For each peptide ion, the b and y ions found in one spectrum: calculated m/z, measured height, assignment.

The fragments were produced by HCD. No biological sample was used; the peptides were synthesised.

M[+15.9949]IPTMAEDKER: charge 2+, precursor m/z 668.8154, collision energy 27
538.756  100 y9^2+
1076.504  92 y9
261.127  21 b2
747.363  7 y6
878.404  6 y7
979.451  5 y8
432.257  4 y3
490.229  3 y8^2+
676.326  3 y5
175.119  2 y1
547.283  2 y4
595.298  2 y10^2+

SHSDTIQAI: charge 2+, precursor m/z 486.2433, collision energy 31
528.205  100 b5
132.102  80 y1
641.289  62 b6
203.139  60 y2
769.348  45 b7
225.098  36 b2
840.385  19 b8
427.157  18 b4
312.130  12 b3
321.148  9 b6^2+
385.177  4 b7^2+

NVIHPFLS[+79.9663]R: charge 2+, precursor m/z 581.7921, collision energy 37
214.119  100 b2
327.203  24 b3
464.262  18 b4
175.119  16 y1

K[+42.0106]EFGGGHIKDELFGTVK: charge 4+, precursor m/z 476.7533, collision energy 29
551.319  100 y5
404.250  85 y4
729.391  49 y14^2+
300.155  48 b2
147.113  33 y1
620.801  29 b11^2+
276.163  23 y5^2+
535.619  23 y15^3+
246.181  21 y2
556.280  15 b10^2+
677.344  14 b12^2+
451.898  13 b12^3+
447.224  12 b3
664.403  12 y6
347.229  10 y3
378.177  10 b7^2+
486.596  10 y14^3+
908.472  10 y8
518.787  9 y9^2+
700.880  9 y13^2+
575.329  8 y10^2+
414.203  7 b11^3+
429.575  7 y11^3+
755.347  6 b7
371.189  5 b10^3+
643.859  5 y11^2+
868.431  5 b8
467.589  4 y13^3+
793.445  4 y7
498.767  3 b9^2+
672.370  3 y12^2+
802.925  3 y15^2+
618.288  2 b6
281.137  1 b5^2+
332.705  1 y6^2+
434.719  1 b8^2+
779.388  1 b14^2+

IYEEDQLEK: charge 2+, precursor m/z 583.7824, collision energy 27
890.410  100 y7
1053.474  49 y8
277.155  31 b2
891.409  31 b7
761.368  24 y6
527.240  10 y8^2+
632.325  9 y5
147.113  5 y1
517.298  5 y4
276.155  4 y2
389.239  4 y3
406.197  4 b3
778.325  2 b6
535.240  1 b4

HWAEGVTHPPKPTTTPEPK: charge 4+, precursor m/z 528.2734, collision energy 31
244.166  100 y2
596.832  86 y11^2+
324.146  37 b2
781.363  27 b7
470.261  25 y4
459.714  21 b8^2+
680.315  18 b6
870.457  18 y8
435.732  17 y8^2+
672.356  16 y6
622.976  15 b17^3+
773.404  12 y7
581.247  11 b5
620.815  11 b11^2+
918.422  10 b8
147.113  9 y1
571.309  9 y5
446.563  8 b12^3+
858.452  8 y16^2+
235.634  7 y4^2+
547.611  7 b15^3+
793.930  7 y15^2+
395.183  6 b3
548.306  6 y10^2+
820.913  6 b15^2+
1192.657  6 y11
596.316  5 y17^3+
665.362  5 y12^2+
893.970  5 y17^2+
658.342  4 y18^3+
443.910  3 y12^3+
391.185  2 b7^2+
480.246  2 b13^3+
499.779  2 y9^2+
655.327  2 b18^3+
1095.604  2 y10
339.163  1 b9^3+

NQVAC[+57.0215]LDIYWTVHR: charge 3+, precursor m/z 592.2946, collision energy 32
861.437  100 y6
698.373  94 y5
243.109  73 b2
512.294  69 y4
1089.548  51 y8
974.521  33 y7
342.177  26 b3
175.119  25 y1
411.246  25 y3
1202.632  24 y9
312.178  23 y2
717.353  21 y11^2+
681.835  19 y10^2+
545.277  11 y8^2+
601.819  11 y9^2+
801.356  10 b7
431.222  7 y6^2+
349.690  6 y5^2+
413.214  6 b4
766.888  6 y12^2+
1362.662  6 y10
256.651  1 y4^2+

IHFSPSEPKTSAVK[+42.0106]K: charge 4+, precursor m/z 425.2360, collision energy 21
450.779  100 y8^2+
485.251  27 b4
558.817  25 y10^2+
317.218  20 y2
416.287  15 y3
300.855  13 y8^3+
675.404  12 y6
606.306  11 b11^2+
641.825  11 b12^2+
251.150  10 b2
405.231  10 y11^3+
669.336  10 b6
798.378  9 b7
398.219  7 b3
515.301  7 y9^2+
607.343  7 y11^2+
291.655  6 b5^2+
208.647  5 y3^2+
487.324  5 y4
147.113  4 y1
399.693  4 b7^2+
574.356  4 y5
335.171  3 b6^2+
244.166  2 y4^2+
402.253  2 y7^2+
582.303  2 b5
243.129  1 b4^2+
528.951  1 y14^3+
562.790  1 b10^2+